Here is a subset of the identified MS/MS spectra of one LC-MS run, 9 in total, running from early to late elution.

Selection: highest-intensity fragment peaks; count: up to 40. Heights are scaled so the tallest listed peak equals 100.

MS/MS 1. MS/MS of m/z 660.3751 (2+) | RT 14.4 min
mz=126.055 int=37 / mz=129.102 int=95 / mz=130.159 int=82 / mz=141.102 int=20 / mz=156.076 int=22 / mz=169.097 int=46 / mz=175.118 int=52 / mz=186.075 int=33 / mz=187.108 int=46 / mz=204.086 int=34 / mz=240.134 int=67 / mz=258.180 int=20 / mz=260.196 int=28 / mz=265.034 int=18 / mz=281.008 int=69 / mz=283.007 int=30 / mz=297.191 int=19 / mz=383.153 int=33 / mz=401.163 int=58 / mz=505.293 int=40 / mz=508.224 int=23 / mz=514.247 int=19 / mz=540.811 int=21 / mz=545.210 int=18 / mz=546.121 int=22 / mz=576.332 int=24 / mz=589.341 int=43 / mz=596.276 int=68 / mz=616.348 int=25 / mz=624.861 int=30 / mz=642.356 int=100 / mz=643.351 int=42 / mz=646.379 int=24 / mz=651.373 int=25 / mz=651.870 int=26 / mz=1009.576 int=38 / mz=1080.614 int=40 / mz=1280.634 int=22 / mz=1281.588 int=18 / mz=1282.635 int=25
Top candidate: AAPAKGAKGAAAPAAP
Confidence: 90%
Intensity explained: 31%; Bond coverage: 5 of 15
Matched peaks:
  240.134 b3
  169.097 y2-H2O
  187.108 y2
  589.341 y14 2+
  505.293 y12 2+
  1080.614 y13
  1009.576 y12
  624.861 y15 2+
  651.870 parent-H2O 2+ M+1
  616.348 y15-NH3 2+
  651.373 parent-H2O 2+
  540.811 y13 2+
  297.191 int(PAK)

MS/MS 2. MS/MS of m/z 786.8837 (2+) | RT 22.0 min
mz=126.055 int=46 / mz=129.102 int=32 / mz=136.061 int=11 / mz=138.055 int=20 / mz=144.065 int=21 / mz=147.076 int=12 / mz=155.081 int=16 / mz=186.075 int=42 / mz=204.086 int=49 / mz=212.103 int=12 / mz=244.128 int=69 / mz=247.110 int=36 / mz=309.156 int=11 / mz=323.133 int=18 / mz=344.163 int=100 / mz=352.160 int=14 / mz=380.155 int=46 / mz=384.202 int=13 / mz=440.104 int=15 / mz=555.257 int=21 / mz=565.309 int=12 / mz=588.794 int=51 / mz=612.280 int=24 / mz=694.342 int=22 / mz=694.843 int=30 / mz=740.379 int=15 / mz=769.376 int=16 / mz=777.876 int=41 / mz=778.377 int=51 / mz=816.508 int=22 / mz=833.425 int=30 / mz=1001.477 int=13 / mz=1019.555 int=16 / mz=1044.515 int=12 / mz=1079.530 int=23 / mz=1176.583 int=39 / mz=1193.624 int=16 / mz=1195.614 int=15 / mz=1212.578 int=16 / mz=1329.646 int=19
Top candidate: QGPGGPPNQKGPGGPPM
Confidence: 99%
Intensity explained: 55%; Bond coverage: 8 of 16; Protein: Proline-rich protein 2-like (LOC103511948, A0A1S3D766); Taxon: Diaphorina citri
Matched peaks:
  344.163 y3
  588.794 y12 2+
  778.377 parent-H2O 2+ M+1
  380.155 b5-NH3
  777.876 parent-H2O 2+
  1176.583 y12
  247.110 y2
  694.843 y15 2+ M+1
  612.280 y7
  1079.530 y11
  694.342 y15 2+
  555.257 y6
  323.133 b4-NH3
  1212.578 b14-NH3
  155.081 int(GP)
  740.379 y8
  1001.477 b11-NH3
  565.309 int(PPNQK)
  212.103 int(PN)
  309.156 int(PPN)

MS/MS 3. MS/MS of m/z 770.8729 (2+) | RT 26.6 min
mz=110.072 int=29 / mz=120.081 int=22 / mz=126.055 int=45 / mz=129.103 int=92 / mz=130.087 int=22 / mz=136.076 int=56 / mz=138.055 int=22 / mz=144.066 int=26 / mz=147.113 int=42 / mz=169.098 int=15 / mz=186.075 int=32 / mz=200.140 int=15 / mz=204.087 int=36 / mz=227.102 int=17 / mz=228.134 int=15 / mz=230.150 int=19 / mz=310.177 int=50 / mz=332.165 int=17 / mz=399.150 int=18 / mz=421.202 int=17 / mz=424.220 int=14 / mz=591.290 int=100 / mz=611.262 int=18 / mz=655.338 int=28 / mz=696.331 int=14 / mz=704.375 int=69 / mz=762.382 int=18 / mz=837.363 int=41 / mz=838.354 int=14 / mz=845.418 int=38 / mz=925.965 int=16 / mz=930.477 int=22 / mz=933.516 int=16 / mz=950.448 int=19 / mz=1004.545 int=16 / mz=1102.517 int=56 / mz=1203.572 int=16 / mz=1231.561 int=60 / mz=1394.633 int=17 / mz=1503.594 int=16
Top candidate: RGYVDIPEGDEYK
Confidence: 90%
Intensity explained: 59%; Bond coverage: 6 of 12
Matched peaks:
  591.290 b5
  129.103 y1-H2O
  704.375 b6
  1231.561 b11
  1102.517 b10
  136.076 Imm-Y
  310.177 y2
  147.113 y1
  837.363 y7
  130.087 y1-NH3
  930.477 b8
  950.448 y8
  399.150 int(PEGD)
  611.262 y5
  1394.633 b12
  227.102 int(PE)
  1203.572 a11

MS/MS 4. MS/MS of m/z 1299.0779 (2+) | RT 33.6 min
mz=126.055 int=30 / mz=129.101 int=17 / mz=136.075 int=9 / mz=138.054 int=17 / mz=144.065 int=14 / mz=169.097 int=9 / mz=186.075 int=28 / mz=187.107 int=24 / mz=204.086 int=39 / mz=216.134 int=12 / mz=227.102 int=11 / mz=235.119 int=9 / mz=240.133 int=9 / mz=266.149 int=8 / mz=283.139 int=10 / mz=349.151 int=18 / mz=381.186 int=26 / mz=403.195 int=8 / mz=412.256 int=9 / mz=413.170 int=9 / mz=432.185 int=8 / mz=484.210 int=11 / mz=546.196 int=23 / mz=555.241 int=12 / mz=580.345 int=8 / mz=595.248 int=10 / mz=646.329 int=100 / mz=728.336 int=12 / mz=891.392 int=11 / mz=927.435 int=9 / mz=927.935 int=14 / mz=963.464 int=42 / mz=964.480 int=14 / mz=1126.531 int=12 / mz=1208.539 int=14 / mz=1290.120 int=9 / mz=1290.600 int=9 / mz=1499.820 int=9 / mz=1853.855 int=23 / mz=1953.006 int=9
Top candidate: QGYMTYPGPQGYQYPGYPPAPHQ
Confidence: 90%
Intensity explained: 40%; Bond coverage: 6 of 22
Matched peaks:
  646.329 y6
  963.464 y9
  381.186 y3
  1853.855 y17
  349.151 b3
  927.935 y17 2+ M+1
  1126.531 y10
  283.139 int(GPQ)
  927.435 y17 2+
  136.075 Imm-Y
  266.149 int(PPA)

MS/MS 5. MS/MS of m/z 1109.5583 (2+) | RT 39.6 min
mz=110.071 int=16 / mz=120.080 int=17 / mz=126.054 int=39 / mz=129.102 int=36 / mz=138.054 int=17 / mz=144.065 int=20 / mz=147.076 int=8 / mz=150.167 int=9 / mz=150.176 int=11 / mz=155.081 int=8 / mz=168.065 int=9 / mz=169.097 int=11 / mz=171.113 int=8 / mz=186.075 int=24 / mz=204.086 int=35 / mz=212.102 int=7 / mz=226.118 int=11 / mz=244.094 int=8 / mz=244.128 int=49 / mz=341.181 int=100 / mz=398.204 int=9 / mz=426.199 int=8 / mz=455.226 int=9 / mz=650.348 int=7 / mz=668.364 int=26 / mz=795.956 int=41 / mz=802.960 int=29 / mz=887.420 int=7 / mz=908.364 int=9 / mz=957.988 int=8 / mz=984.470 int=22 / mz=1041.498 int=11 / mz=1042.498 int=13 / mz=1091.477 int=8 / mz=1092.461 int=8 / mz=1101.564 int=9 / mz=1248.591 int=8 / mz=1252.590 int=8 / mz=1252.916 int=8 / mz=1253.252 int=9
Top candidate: SPPSSLVGPLQNGPPSTFGGPPQ
Confidence: 90%
Intensity explained: 42%; Bond coverage: 9 of 22; Protein: Collagen alpha-1(III) chain (LOC103512163, A0A3Q0J477); Taxon: Diaphorina citri
Matched peaks:
  341.181 y3
  244.128 y2
  668.364 b7
  984.470 y10
  120.080 Imm-F
  1042.498 y11 M+1
  1041.498 y11
  226.118 y2-H2O
  455.226 y5
  398.204 y4
  147.076 y1
  887.420 y9
  212.102 int(GGP)
  650.348 b7-H2O

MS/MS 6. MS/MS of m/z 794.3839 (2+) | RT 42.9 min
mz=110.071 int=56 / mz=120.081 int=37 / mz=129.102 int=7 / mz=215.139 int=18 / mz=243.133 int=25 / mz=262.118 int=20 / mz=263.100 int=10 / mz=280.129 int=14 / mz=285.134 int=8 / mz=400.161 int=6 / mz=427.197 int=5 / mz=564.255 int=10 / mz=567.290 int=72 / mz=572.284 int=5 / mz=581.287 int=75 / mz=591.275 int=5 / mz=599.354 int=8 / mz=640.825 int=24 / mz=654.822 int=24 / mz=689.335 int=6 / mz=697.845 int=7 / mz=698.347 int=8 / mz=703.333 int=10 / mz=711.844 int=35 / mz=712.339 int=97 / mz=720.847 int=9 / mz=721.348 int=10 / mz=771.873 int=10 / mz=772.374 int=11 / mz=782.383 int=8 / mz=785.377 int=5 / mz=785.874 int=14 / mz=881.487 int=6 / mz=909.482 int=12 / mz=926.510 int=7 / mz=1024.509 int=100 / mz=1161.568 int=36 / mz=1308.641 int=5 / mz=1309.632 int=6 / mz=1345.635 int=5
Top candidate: IELSRFYDHFNF
Confidence: 99%
Intensity explained: 66%; Bond coverage: 7 of 11; Protein: IDLSRF-like peptide isoform X1 (LOC103505449, A0A3Q0IK32); Taxon: Diaphorina citri
Matched peaks:
  1024.509 b8
  581.287 b9 2+
  110.071 Imm-H
  120.081 Imm-F
  1161.568 b9
  711.844 b11 2+
  243.133 b2
  654.822 b10 2+
  262.118 y2-H2O
  215.139 a2
  785.874 parent-NH3 2+
  280.129 y2
  909.482 b7
  564.255 y4
  263.100 y2-NH3
  703.333 b11-NH3 2+
  599.354 b5
  285.134 int(HF)
  400.161 int(DHF)
  881.487 a7
  785.377 parent-H2O 2+
  427.197 y3
  1345.635 y10
  572.284 b9-H2O 2+
  1308.641 b10

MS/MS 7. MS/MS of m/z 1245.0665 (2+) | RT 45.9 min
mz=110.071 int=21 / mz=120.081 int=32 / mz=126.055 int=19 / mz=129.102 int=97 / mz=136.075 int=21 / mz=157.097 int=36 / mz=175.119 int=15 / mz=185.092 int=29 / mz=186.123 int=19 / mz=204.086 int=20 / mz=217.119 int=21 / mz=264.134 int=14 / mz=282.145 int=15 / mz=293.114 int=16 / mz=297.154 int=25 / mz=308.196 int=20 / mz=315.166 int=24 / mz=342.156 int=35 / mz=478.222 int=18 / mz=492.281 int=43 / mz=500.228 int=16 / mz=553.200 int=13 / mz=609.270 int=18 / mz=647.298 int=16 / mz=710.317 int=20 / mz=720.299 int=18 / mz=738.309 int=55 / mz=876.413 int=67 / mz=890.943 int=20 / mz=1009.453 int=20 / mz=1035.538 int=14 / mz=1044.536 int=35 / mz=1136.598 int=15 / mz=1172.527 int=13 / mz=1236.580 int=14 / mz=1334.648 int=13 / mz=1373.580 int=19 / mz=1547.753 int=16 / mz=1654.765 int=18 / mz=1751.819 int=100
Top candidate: GKEYMEPPALNSYGGTFFGTHW
Confidence: 99%
Intensity explained: 57%; Bond coverage: 12 of 21; Protein: Uncharacterized protein LOC103512374 (LOC103512376, A0A1S4EFQ3); Taxon: Diaphorina citri
Matched peaks:
  1751.819 y16
  876.413 y16 2+
  738.309 b6
  342.156 y2
  120.081 Imm-F
  297.154 b3-H2O
  315.166 b3
  110.071 Imm-H
  136.075 Imm-Y
  710.317 a6
  1009.453 y9
  186.123 b2
  1373.580 y12
  1654.765 y15
  478.222 b4
  609.270 b5
  720.299 b6-H2O
  293.114 int(EY)
  500.228 y4
  647.298 y5
  1172.527 y10
  553.200 int(EYME)

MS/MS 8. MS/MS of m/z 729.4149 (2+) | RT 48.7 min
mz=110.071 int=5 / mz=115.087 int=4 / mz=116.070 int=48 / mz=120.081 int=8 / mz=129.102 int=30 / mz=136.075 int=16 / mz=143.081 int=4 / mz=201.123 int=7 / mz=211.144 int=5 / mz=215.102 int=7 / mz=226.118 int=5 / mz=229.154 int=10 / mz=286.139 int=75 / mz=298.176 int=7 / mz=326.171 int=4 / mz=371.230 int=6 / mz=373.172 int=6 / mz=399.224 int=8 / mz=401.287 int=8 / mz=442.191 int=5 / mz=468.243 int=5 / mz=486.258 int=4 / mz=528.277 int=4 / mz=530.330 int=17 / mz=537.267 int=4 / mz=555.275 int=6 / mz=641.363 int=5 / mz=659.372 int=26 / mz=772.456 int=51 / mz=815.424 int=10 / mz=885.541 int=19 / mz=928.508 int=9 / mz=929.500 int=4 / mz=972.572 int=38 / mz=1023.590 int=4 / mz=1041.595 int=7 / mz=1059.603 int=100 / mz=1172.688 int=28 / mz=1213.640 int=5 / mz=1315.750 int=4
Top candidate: LVDASDITIREIL
Confidence: 90%
Intensity explained: 47%; Bond coverage: 5 of 12; Protein: Glutamate receptor ionotropic, kainate 2-like (LOC103518028, A0A3Q0JBD0); Taxon: Diaphorina citri
Matched peaks:
  1059.603 y9
  286.139 int(VDA)
  972.572 y8
  530.330 y4
  815.424 b8
  928.508 b9
  399.224 b4
  1041.595 y9-H2O
  371.230 a4
  373.172 int(VDAS)
  1213.640 b11
  468.243 b5-H2O
  486.258 b5

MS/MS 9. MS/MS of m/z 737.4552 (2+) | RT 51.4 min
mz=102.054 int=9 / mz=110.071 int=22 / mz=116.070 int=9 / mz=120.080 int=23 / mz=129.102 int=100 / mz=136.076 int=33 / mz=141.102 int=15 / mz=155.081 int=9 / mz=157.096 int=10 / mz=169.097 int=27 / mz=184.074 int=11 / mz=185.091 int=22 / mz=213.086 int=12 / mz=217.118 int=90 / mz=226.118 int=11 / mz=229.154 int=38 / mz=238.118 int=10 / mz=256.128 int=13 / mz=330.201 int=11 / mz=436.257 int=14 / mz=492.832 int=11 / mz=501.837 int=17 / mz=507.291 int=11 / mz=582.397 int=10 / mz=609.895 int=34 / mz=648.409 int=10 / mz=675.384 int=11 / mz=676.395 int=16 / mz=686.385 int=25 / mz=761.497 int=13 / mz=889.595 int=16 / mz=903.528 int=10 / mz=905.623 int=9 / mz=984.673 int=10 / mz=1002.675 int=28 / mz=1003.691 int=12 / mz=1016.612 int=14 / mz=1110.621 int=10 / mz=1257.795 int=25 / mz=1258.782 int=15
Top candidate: SPAPPLIGGLIKLPT
Confidence: 98%
Intensity explained: 34%; Bond coverage: 7 of 14; Protein: Telomerase-binding protein EST1A (LOC103517226, A0A3Q0JDX9); Taxon: Diaphorina citri
Matched peaks:
  217.118 y2
  609.895 y12 2+
  1257.795 b13
  185.091 b2
  676.395 b7
  1016.612 b11
  256.128 b3
  330.201 y3
  157.096 a2
  903.528 b10
  238.118 b3-H2O
  648.409 a7
  102.054 y1-H2O

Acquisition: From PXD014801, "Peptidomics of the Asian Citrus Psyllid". Source species: Diaphorina citri. Take into account that no protease digestion was applied to these peptides. MS used: Orbitrap Fusion Lumos.